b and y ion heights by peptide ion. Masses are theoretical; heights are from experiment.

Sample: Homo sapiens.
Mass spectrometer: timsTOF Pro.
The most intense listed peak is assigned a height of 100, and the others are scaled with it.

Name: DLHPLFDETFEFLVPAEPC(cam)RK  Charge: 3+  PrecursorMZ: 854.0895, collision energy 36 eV
303.214,20 [y2];
366.177,29 [b3];
429.219,41 [y7 2+];
463.245,8 [y3];
478.753,13 [y8 2+];
484.230,26 [b8 2+];
534.753,19 [b9 2+];
535.295,4 [y9 2+];
560.297,13 [y4];
576.314,10 [b5];
608.288,31 [b10 2+];
608.829,13 [y10 2+];
672.809,50 [b11 2+];
673.350,15 [y11 2+];
689.340,21 [y5];
723.382,28 [b6];
746.343,33 [b12 2+];
746.884,12 [y12 2+];
760.377,18 [y6];
802.885,21 [b13 2+];
852.419,14 [b14 2+];
857.430,100 [y7];
956.498,8 [y8];
967.452,15 [b8];
992.977,18 [y16 2+];
1068.500,8 [b9];
1069.582,27 [y9];
1098.046,25 [y18 2+];
1216.651,26 [y10];
1344.611,9 [b11]

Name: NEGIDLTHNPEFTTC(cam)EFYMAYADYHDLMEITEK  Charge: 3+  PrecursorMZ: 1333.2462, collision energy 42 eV
276.155,46 [y2];
377.203,100 [y3];
414.198,51 [b4];
558.274,67 [y9 2+];
734.839,47 [b13 2+];
750.370,35 [y6];
863.454,14 [y7];
880.416,15 [b8];
929.899,60 [b16 2+];
978.481,60 [y8];
994.459,61 [b9];
996.940,50 [y16 2+];
1070.474,62 [y17 2+];
1084.965,31 [b18 2+];
1115.540,31 [y9];
1186.004,56 [b20 2+];
1220.554,15 [b11];
1464.667,38 [y12];
1628.191,28 [y26 2+]

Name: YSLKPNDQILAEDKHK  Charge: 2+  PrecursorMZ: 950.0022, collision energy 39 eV
251.103,14 [b2];
284.172,43 [y2];
364.187,15 [b3];
412.267,38 [y3];
492.282,14 [b4];
527.294,41 [y4];
656.336,74 [y5];
703.377,14 [b6];
818.404,100 [b7];
840.457,74 [y7];
953.541,31 [y8];
1243.668,15 [b11];
1372.711,39 [b12];
1407.723,68 [y12]

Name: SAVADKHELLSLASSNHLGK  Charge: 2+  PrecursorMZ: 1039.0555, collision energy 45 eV
258.145,61 [b3];
317.218,45 [y3];
444.209,75 [b5];
454.277,41 [y4];
568.320,55 [y5];
572.304,46 [b6];
655.352,91 [y6];
709.363,95 [b7];
742.384,77 [y7];
813.421,100 [y8];
838.405,41 [b8];
926.505,45 [y9];
951.489,70 [b9];
1013.537,57 [y10];
1064.573,66 [b10];
1126.621,18 [y11]

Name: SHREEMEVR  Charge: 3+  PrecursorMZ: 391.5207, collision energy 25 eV
225.098,61 [b2];
255.625,39 [b4 2+];
274.187,74 [y2];
381.199,63 [b3];
403.230,62 [y3];
474.732,100 [y7 2+];
510.242,31 [b4];
534.270,68 [y4];
543.261,47 [y8 2+];
639.284,45 [b5];
663.313,65 [y5];
770.325,29 [b6];
792.356,17 [y6]

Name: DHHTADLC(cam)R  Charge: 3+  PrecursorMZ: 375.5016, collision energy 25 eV
246.104,26 [b4 2+];
253.093,34 [b2];
335.150,100 [y2];
339.136,19 [b6 2+];
390.152,66 [b3];
448.234,55 [y3];
491.200,22 [b4];
505.235,24 [y8 2+];
562.237,16 [b5];
563.261,24 [y4];
634.298,39 [y5];
677.264,32 [b6];
735.345,20 [y6];
872.404,21 [y7]

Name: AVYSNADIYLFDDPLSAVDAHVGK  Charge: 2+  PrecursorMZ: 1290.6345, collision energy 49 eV
334.176,100 [b3];
511.299,47 [y5];
535.251,12 [b5];
606.288,29 [b6];
626.326,44 [y6];
721.315,58 [b7];
796.431,29 [y8];
834.399,27 [b8];
997.463,53 [b9];
1093.600,31 [y11];
1208.627,16 [y12];
1470.722,25 [y14];
1583.806,72 [y15]